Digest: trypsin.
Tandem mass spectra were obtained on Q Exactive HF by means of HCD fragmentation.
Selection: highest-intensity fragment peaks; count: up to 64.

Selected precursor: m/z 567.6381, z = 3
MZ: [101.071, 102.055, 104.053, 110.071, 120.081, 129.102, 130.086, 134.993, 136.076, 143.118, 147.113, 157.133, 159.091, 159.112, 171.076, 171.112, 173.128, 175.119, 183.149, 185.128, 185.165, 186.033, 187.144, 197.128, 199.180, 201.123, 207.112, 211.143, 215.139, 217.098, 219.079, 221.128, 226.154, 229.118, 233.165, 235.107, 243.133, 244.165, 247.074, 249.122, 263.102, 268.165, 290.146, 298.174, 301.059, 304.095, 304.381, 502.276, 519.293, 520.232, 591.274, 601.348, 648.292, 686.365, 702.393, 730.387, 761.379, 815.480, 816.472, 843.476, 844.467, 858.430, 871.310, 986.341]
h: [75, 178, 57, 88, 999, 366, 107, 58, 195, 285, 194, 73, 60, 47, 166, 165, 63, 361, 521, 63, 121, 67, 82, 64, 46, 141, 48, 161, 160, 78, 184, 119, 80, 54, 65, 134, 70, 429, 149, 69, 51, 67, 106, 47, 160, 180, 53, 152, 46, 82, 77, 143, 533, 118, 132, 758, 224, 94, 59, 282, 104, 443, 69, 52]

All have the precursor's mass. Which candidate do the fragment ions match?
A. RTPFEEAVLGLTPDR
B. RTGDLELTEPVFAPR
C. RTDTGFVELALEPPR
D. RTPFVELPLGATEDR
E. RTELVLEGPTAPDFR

RTPFVELPLGATEDR, listed as D. How many b and y ions does each candidate match? 3 for A, 1 for B, 1 for C, 11 for D and 1 for E.

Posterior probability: 99%
Ions assigned:
  175.12 y1
  290.15 y2
  520.23 y4
  591.27 y5
  648.29 y6
  761.38 y7
  858.43 y8
  502.28 b4
  601.35 b5
  730.39 b6
  843.48 b7
  702.39 a6
  815.48 a7
  143.12 LG-CO internal
  171.11 LG internal
  183.15 LP-CO internal
  201.12 VE-CO internal
  211.14 LP internal
  215.14 EL-CO internal
  229.12 VE internal
  243.13 EL internal
  268.17 PLG internal
  102.06 immonium E
  120.08 immonium F